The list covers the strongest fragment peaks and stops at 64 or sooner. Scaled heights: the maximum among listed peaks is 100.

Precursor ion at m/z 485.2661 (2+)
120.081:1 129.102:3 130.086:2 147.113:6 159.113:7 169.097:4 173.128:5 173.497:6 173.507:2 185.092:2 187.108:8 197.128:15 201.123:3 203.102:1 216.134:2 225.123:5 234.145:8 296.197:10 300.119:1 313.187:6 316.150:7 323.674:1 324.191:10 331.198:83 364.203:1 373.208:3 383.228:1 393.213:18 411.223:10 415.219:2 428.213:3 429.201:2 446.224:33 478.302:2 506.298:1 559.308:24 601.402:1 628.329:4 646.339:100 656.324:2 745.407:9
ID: (-17.03)-QLVSLDPSK (very high, 99%)
Molecular formula: C43H72N10O15
Error: -0.2 ppm
Intensity explained: 96%
Backbone bonds with an ion: 7 of 8
Fragment assignments: y1 +K at 147.113, y2 +S at 234.145, y3 +P at 331.198, y4 +D at 446.224, y5 +L at 559.308, y6 +S at 646.339, y6^2 at 323.674, y7 +V at 745.407, y7^2 at 373.208, b2 +(-17.03)-QL at 225.123, b3 +V at 324.191, b4 +S at 411.223, y1-H2O at 129.102, y1-NH3 at 130.086, y2-H2O at 216.134, y3-H2O at 313.187, y4-H2O at 428.213, y4-NH3 at 429.201, y6-H2O at 628.329, y7-H2O^2 at 364.203, b4-H2O at 393.213, b5-H2O at 506.298, a2 at 197.128, a3 at 296.197, a4 at 383.228, VS-CO internal at 159.113, VS-H2O internal at 169.097, SL-CO internal at 173.128, PS internal at 185.092, VS internal at 187.108, SL internal at 201.123, DPS internal at 300.119, SLD internal at 316.150, VSLD internal at 415.219

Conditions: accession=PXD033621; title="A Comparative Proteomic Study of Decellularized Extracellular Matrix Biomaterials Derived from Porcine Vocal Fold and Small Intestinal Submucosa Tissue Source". The specimen is from Sus scrofa. Sample details: material: vocal fold; treatment: native (not decellularized). Digestion was done with trypsin. For these measurements the instrument was Orbitrap Fusion.